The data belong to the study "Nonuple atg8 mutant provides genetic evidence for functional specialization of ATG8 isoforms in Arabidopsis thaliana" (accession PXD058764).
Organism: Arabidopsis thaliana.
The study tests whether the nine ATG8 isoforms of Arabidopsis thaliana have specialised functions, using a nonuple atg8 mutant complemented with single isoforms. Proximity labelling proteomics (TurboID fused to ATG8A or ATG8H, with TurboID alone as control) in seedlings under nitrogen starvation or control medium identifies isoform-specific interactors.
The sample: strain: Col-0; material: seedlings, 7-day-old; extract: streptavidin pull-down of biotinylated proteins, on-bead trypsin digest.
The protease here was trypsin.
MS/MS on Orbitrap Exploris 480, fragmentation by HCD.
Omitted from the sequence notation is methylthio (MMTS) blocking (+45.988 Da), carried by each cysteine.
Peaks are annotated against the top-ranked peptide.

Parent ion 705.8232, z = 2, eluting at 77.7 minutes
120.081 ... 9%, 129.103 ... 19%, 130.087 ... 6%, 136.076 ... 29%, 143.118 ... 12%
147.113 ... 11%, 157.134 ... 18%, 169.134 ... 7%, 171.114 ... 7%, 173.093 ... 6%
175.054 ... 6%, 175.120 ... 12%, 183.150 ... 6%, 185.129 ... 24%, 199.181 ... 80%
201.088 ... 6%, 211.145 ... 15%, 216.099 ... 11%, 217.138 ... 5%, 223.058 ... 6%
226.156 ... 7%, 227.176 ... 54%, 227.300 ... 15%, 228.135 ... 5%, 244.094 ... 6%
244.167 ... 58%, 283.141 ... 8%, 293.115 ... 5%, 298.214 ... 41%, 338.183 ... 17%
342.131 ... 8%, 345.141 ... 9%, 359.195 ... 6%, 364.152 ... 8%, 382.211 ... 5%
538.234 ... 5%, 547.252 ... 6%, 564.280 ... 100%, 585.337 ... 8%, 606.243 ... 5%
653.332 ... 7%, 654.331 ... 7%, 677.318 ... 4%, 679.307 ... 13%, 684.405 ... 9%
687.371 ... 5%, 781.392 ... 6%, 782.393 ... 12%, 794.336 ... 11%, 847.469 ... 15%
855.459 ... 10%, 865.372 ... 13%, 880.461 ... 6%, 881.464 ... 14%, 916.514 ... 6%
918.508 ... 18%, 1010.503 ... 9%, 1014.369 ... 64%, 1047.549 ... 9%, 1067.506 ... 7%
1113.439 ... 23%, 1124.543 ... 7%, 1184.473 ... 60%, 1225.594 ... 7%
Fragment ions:
- 175.120: y1
- 338.183: y2
- 564.280: y4
- 679.307: y5
- 794.336: y6
- 865.372: y7
- 1014.369: y8
- 1113.439: y9
- 1184.473: y10
- 227.176: b2
- 298.214: b3
- 547.252: y4-17
- 199.181: a2
- 143.118: internal AV-28
- 157.134: internal IA-28
- 171.114: internal AV
- 185.129: internal IA
- 293.115: internal EY
- 342.131: internal DPE
- 136.076: Imm-Y
Candidate: IIAVCADDPEYR (0.99)
Mods: only the fixed ones | Elemental formula: C60H95N15O20S2 | Calculated monoisotopic mass: 1409.6319 Da | Error: -0.1 ppm | Cleavages seen: 9 of 11 | Source protein: Soluble inorganic pyrophosphatase 4 (PPA4, Q9LFF9) | Protein positions: 142-153 | Protein's organism: Arabidopsis thaliana